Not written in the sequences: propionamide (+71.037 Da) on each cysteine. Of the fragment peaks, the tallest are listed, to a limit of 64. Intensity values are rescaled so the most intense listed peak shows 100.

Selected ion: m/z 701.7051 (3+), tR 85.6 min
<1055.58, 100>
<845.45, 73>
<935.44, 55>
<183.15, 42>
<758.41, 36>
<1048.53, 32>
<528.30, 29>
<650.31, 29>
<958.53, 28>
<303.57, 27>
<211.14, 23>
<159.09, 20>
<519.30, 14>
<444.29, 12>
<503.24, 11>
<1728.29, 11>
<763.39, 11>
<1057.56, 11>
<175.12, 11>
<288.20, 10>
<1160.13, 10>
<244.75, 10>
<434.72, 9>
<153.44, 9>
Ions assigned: 175.12: y1 +R; 288.20: y2 +L; 444.29: y4 +GV; 758.41: y7 +GQE; 845.45: y8 +S; 958.53: y9 +L; 1055.58: y10 +P; 528.30: y10++; 503.24: b4; 650.31: b5 +F; 763.39: b6 +I; 935.44: b8 +DG; 1048.53: b9 +L; 519.30: y10-H2O++; 183.15: int(LP-CO); 211.14: int(LP)
Call: HFFAFIDGLPLSGQEGVLR
Conf.: high
Alternative assignments: nothing close
Monoisotopic mass: 2102.0949 Da | Precursor error: -0.7 ppm | Matched intensity: 83% | Protein match: 2-oxo-4-hydroxy-4-carboxy-5-ureidoimidazoline decarboxylase (URAD, A5PJD0) | Organism: Bos taurus | Measured neutral mass: 2102.093 Da

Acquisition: The sample is from Bos taurus. Digestion was done with trypsin. The instrument used was Q Exactive HF.